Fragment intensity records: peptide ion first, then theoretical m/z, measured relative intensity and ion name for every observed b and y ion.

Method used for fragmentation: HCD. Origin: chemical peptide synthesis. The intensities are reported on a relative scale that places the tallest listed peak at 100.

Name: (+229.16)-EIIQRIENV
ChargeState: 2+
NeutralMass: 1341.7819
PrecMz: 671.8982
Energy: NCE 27
mz: [556.337,613.359,359.213,435.274,472.297,585.381,984.584,232.129,871.500,713.440,491.816,758.416,630.357,361.172]
y: [100,59,37,24,23,23,19,16,14,12,11,9,7,5]
annotation: ["b7++","b8++","b1","b5++","b2","b3","y8","y2","y7","b4","b6++","y6","y5","y3"]

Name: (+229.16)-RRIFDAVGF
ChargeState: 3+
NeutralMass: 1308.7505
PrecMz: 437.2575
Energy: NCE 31
mz: [459.280,494.798,166.086,572.843,223.108,544.332,401.766,988.589,271.690]
y: [100,54,36,28,20,16,2,2,1]
annotation: ["b5++","b6++","y1","b8++","y2","b7++","b4++","b6","b2++"]

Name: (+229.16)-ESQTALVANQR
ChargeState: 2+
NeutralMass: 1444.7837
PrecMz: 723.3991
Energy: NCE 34
mz: [859.472,1087.585,359.213,746.388,958.541,175.119,872.495,1029.578,488.258,675.351,574.303,446.245,771.447,1000.553,587.326,700.410,1143.621,303.178,417.220]
y: [100,79,77,72,61,60,35,33,32,30,29,28,28,20,19,18,15,11,8]
annotation: ["b6","y10","b1","b5","b7","y1","y8","b8","y4","b4","b3","b2","y7","y9","y5","y6","b9","y2","y3"]

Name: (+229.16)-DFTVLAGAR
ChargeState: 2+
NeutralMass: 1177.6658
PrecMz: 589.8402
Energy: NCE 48
mz: [175.119,593.313,345.197,692.382,492.266,374.215,834.483,303.178,487.299,805.466,246.156,586.367,687.415,876.503,933.524]
y: [100,91,85,46,44,17,17,15,12,11,9,6,5,3,1]
annotation: ["y1","b3","b1","b4","b2","y4","y8","y3","y5","b5","y2","y6","y7","b6","b7"]

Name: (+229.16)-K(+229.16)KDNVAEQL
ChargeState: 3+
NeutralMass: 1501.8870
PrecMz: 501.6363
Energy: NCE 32
mz: [557.853,622.374,522.334,472.800,686.403,415.779,132.102,260.160,358.265,389.203]
y: [100,98,86,57,34,15,13,10,7,2]
annotation: ["b6++","b7++","b5++","b4++","b8++","b3++","y1","y2","b2++","y3"]

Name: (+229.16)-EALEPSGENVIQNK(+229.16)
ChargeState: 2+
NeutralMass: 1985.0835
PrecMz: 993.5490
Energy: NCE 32
mz: [672.377,1314.721,543.334,430.250,618.377,359.213,490.319,731.461,376.276,944.573,1255.637,1443.764,1156.568,1368.721,657.864,1042.525,830.530,1130.637,1627.885,856.461,1217.669,1556.848,769.429,1496.779,913.483,1610.822,1073.615]
y: [100,57,41,32,32,26,21,20,15,10,10,10,9,8,7,7,6,6,6,5,5,5,4,4,3,3,2]
annotation: ["b4","y10","b3","b2","y3","b1","y2","y4","y1","y6","b10","y11","b9","b11","y10++","b8","y5","y8","y13","b6","y9","y12","b5","b12","b7","b13","y7"]